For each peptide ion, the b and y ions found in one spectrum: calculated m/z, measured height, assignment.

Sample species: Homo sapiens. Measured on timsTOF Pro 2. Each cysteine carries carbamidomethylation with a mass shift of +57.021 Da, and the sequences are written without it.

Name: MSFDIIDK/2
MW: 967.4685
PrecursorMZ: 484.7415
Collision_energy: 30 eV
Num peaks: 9
219.080 281 b2
262.140 212 y2
375.224 329 y3
481.175 283 b4
488.308 327 y4
603.335 263 y5
707.343 215 b6
750.403 999 y6
837.435 876 y7

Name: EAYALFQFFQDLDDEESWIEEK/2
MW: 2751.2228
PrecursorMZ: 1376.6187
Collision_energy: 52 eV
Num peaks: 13
405.198 534 y3
435.187 529 b4
518.282 798 y4
548.271 555 b5
695.340 444 b6
704.361 677 y5
791.393 375 y6
823.398 999 b7
1049.479 248 y8
1164.505 656 y9
1279.532 470 y10
1360.621 407 b11
1507.643 328 y12

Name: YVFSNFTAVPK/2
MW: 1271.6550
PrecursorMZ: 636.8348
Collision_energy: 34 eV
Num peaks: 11
244.166 588 y2
263.139 694 b2
343.234 676 y3
414.271 999 y4
515.319 941 y5
662.387 570 y6
776.430 831 y7
859.398 323 b7
863.462 398 y8
1010.531 442 y9
1109.599 407 y10

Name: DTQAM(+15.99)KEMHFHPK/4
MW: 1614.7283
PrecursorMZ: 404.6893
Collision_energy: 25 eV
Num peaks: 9
244.166 999 y2
381.224 899 y3
398.700 943 y6 2+
528.293 680 y4
600.786 930 y9 2+
636.305 843 y10 2+
665.352 462 y5
925.435 674 y7
1053.530 381 y8

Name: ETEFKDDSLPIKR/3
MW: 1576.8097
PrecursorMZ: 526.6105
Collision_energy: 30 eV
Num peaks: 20
231.098 78 b2
257.179 143 y4 2+
303.214 27 y2
357.237 117 y6 2+
416.298 160 y3
472.264 127 y8 2+
513.351 999 y4
536.311 119 y9 2+
609.846 113 y10 2+
626.435 21 y5
635.304 7 b5
674.367 93 y11 2+
713.467 64 y6
724.891 152 y12 2+
828.494 60 y7
865.357 65 b7
943.521 83 y8
952.389 55 b8
1065.474 56 b9
1071.616 56 y9

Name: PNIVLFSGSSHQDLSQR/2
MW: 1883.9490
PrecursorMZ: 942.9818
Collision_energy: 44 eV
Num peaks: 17
212.103 999 b2
325.187 491 b3
390.210 704 y3
424.255 872 b4
503.294 352 y4
537.340 739 b5
618.321 779 y5
684.408 600 b6
746.379 757 y6
771.440 58 b7
883.438 191 y7
970.470 410 y8
1114.524 312 y10
1201.556 277 y11
1267.643 514 b12
1348.624 531 y12
1461.708 306 y13

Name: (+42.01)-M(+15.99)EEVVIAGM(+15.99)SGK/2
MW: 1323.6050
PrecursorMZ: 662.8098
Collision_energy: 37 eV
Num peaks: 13
291.166 472 y3
319.096 651 b2
438.202 651 y4
448.138 857 b3
495.223 395 y5
547.207 412 b4
566.260 999 y6
646.275 506 b5
679.344 435 y7
778.413 999 y8
877.481 429 y9
1006.524 614 y10
1135.566 327 y11

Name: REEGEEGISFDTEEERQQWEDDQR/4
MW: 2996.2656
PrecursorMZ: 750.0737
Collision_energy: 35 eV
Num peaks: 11
601.258 549 b5
662.274 720 y5
730.300 329 b6
787.322 999 b7
848.353 512 y6
874.877 445 y13 2+
900.406 833 b8
932.391 682 y14 2+
1005.925 516 y15 2+
1049.441 391 y16 2+
1249.533 495 b11

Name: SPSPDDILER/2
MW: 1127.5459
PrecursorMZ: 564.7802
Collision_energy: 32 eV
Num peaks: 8
417.246 483 y3
530.330 402 y4
599.231 412 b6
645.357 540 y5
760.384 739 y6
857.436 999 y7
944.468 412 y8
954.441 562 b9

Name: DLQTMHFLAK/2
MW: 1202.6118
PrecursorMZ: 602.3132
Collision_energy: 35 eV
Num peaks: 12
218.150 999 y2
357.177 319 b3
458.225 728 b4
478.302 656 y4
589.265 578 b5
615.361 325 y5
726.324 259 b6
746.402 915 y6
847.449 915 y7
873.392 692 b7
975.508 885 y8
986.476 530 b8